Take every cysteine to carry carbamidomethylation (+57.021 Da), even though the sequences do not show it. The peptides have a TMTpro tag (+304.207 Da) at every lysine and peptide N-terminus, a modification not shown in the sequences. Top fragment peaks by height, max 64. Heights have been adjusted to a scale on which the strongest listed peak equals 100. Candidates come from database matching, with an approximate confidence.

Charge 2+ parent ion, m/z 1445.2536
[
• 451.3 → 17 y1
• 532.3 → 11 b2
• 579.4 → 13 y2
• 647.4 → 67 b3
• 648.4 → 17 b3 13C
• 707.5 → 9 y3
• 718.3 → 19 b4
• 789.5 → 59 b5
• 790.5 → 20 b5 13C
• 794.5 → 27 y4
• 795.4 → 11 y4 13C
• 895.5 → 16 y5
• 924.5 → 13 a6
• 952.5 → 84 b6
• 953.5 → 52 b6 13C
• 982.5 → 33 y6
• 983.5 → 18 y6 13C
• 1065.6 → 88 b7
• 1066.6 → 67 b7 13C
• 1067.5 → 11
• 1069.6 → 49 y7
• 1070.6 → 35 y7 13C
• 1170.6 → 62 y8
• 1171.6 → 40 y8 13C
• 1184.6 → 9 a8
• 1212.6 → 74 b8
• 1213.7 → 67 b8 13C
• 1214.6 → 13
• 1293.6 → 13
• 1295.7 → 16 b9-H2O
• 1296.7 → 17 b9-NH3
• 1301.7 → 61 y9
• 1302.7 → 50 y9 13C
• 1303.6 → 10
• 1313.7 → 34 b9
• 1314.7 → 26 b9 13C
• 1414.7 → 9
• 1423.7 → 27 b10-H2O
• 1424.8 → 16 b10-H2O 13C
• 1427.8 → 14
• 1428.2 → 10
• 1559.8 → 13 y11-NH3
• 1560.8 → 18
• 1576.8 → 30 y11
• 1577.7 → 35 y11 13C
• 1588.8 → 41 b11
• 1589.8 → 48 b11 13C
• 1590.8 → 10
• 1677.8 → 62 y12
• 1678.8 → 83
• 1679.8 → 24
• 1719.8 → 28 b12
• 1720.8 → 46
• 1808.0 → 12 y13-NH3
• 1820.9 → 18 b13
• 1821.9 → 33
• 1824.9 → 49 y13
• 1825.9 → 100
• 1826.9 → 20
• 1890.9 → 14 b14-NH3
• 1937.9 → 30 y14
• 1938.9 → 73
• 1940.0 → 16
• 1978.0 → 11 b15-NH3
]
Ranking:
  NLDAAYLFTQFMTSSTSQQK (99%)
Precursor mass error: +1.8 ppm
Intensity explained: 76%
Bond coverage: 17 of 19
Protein match: Maltose/maltodextrin ABC transporter, substrate binding periplasmic protein MalE (KY5_2223, A0A291Q685)
Measured neutral mass: 2888.493 Da

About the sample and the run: This one is from Streptomyces formicae. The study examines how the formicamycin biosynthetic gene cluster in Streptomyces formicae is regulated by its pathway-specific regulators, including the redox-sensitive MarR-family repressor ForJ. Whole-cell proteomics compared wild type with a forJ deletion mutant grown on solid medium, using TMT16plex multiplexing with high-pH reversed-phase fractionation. Recorded for this sample: material: whole-cell biomass; medium: SFM agar; time: 5 days growth. Peptides were generated by digestion with trypsin. Run on Orbitrap Eclipse, fragmented with CID. Fragments were measured at unit resolution, so match them within 0.5 m/z.